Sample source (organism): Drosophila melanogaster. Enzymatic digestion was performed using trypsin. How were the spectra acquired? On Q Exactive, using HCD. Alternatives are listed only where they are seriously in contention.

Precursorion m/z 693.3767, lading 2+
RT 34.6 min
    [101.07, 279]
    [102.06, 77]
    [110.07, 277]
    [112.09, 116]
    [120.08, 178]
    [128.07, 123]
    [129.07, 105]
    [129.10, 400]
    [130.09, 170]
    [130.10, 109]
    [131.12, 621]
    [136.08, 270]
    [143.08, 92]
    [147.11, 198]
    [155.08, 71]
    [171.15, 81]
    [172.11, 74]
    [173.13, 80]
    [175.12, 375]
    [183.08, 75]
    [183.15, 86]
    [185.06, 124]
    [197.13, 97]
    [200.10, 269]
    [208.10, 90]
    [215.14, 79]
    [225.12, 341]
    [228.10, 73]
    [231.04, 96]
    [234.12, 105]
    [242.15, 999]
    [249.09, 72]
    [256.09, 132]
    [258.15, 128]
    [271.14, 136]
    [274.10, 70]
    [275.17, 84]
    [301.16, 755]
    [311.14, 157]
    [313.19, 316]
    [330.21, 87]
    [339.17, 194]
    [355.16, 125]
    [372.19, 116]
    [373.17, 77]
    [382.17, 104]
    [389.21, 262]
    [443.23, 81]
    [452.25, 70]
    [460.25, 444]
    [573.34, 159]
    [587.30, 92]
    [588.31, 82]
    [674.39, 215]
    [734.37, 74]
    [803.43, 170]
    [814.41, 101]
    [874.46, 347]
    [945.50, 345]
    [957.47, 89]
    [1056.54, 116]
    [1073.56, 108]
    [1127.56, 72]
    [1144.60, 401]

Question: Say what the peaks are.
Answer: 147.11 y1 | 275.17 y2 | 389.21 y3 | 460.25 y4 | 573.34 y5 | 674.39 y6 | 803.43 y7 | 874.46 y8 | 945.50 y9 | 1073.56 y10 | 1144.60 y11 | 242.15 b2 | 313.19 b3 | 129.10 y1-18 | 130.09 y1-17 | 258.15 y2-17 | 372.19 y3-17 | 443.23 y4-17 | 225.12 b2-17 | 143.08 int(AA) | 172.11 int(QA-28) | 197.13 int(TI-18) | 200.10 int(QA) | 215.14 int(TI) | 271.14 int(AQA) | 101.07 immonium Q | 102.06 immonium E

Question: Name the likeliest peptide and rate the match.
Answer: LQAQAAETIANQK
Reliability: 90%

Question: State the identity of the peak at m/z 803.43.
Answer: m/z 803.43 is identified as y7, representing the last 7 residues (ETIANQK), charge 1+.

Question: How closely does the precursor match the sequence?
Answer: The calculated m/z equals 693.3728; accordingly, the error equals +5.6 ppm.

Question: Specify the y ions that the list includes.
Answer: y1, y2, y3, y4, y5, y6, y7, y8, y9, y10 and y11.